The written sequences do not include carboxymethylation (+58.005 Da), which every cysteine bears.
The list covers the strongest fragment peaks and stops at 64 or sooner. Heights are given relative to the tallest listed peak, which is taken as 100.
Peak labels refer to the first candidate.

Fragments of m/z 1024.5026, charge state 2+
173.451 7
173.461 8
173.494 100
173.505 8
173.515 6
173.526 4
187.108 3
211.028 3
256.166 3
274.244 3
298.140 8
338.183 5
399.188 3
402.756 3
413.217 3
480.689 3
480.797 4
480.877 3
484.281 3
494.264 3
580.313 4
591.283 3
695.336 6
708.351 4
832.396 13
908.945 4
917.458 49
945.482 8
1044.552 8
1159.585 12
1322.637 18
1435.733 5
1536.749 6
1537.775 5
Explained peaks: 917.458 (y15^2+), 1322.637 (y10), 832.396 (y6), 1159.585 (y9), 298.140 (int(PAE)), 1044.552 (y8), 945.482 (y7), 695.336 (y5), 1435.733 (y11), 338.183 (y2), 708.351 (b7-H2O), 580.313 (y4), 908.945 (y15-NH3^2+), 399.188 (int(PAET)), 187.108 (a2)
Putative peptide: DVPAETLYDVLHDIEYR
Probability: 0.99
Other contenders: nothing close
Mods: none
Chemical formula: C92H138N22O31
Monoisotopic mass: 2046.9898 Da
Explained intensity: 46%
Bond coverage: 10 of 16
Observed mass: 2046.991 Da
Order not shown by the fragments: D1-V2, P3-T6, I14-E15, Y16-R17

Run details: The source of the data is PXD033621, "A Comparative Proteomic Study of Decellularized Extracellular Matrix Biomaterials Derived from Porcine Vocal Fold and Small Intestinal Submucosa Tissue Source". The sample was sourced from Sus scrofa. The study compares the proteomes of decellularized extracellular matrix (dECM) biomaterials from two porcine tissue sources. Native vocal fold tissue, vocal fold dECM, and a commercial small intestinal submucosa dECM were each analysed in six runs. Recorded for this sample: material: vocal fold; treatment: decellularized. Protein digestion was performed with trypsin. The spectra were recorded on Orbitrap Fusion.